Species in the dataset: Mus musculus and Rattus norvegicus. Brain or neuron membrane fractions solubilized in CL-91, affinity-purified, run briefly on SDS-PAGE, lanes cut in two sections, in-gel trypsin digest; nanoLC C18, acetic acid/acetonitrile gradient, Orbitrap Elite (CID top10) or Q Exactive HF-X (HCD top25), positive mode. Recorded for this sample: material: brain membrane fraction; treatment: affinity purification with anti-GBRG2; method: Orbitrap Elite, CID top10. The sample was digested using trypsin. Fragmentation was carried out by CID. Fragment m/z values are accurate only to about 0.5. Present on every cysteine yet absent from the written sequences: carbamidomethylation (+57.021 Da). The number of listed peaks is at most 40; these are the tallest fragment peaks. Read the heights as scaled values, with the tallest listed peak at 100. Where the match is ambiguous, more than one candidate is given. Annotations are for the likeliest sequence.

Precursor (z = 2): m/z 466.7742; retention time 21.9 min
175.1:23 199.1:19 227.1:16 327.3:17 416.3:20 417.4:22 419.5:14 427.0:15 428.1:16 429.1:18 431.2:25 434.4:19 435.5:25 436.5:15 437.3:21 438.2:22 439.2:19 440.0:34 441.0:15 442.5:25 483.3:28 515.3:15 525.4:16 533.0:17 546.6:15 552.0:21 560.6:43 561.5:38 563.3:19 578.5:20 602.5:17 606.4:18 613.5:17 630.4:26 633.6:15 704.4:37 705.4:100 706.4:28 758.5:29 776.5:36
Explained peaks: 175.1 -> y1, 606.4 -> y4, 705.4 -> y5, 776.5 -> y6, 327.3 -> b3, 483.3 -> b4, 630.4 -> b5, 758.5 -> b6, 613.5 -> b5-NH3, 602.5 -> a5, 706.4 -> y5 iso1
Proposed peptides:
* RAVK[Formyl]FQR, probability 90%
Modified residues: formylation on K4
Elemental formula: C41H69N15O10
Explained intensity: 35%
Measured neutral mass: 931.534 Da
Residues the ladder does not order: none